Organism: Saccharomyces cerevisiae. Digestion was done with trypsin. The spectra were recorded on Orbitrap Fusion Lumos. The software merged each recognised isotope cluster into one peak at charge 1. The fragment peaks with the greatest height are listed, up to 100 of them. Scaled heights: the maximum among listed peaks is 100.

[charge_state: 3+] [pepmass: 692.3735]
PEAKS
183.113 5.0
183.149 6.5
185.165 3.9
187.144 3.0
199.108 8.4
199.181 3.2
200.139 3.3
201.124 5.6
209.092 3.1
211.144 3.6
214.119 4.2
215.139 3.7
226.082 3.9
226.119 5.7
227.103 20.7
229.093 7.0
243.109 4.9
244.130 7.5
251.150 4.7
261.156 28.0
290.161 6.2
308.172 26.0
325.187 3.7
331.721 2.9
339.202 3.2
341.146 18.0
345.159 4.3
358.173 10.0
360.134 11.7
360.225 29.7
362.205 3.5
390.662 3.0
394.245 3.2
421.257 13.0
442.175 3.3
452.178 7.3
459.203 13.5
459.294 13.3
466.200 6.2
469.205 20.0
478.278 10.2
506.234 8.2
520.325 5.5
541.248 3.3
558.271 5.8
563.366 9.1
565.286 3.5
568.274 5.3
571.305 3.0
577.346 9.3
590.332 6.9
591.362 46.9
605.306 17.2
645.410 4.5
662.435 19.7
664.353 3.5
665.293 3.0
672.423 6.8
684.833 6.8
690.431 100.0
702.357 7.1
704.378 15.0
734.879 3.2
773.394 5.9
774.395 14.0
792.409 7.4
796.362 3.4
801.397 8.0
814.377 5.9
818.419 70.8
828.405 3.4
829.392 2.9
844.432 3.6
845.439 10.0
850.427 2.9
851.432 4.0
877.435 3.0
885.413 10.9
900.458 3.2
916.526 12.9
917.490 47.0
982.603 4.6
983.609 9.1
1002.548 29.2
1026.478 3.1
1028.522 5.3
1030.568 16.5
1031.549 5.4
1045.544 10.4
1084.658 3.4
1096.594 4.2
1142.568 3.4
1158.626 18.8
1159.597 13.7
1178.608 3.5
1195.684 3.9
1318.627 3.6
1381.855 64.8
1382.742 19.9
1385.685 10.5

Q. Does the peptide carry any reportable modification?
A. No, there is none to report.

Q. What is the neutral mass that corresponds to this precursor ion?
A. By the relation M = (m/z − 1.00728) × 3, M is 2074.099 Da.

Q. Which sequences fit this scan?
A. GLHIGLVPENQVNNMVVNK
Reliability: very high
Alternatives: none

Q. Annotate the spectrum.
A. int PE-CO 199.11 | int PE-H2O 209.09 | int VN 214.12 | int PE 227.10 | int NN 229.09 | int NQ 243.11 | y2-NH3 244.13 | int LH 251.15 | y2 261.16 | b3-H2O 290.16 | b3 308.17 | int PEN 341.15 | int NMV 345.16 | int NNM 360.13 | y3 360.23 | b8 2+ 394.25 | b4 421.26 | int VNNM 459.20 | y4 459.29 | int PENQ 469.21 | b5 478.28 | a6 563.37 | int PENQV 568.27 | b11-NH3 2+ 571.31 | y5 590.33 | b6 591.36 | a7 662.44 | b7-H2O 672.42 | y12-NH3 2+ 684.83 | b7 690.43 | y6 704.38 | b14-NH3 2+ 734.88 | y7-NH3 801.40 | y7 818.42 | y8-NH3 900.46 | b9 916.53 | y8 917.49 | y9-NH3 1028.52 | b10 1030.57 | y9 1045.54 | y10-NH3 1142.57 | b11 1158.63 | y10 1159.60 | y12 1385.69

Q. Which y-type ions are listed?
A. y2, y3, y4, y5, y6, y7, y8, y9, y10 and y12.

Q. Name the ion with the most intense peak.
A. The peak at m/z 690.431 is b7: the first 7 residues (GLHIGLV), charge 1+.

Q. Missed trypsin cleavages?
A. The peptide contains none.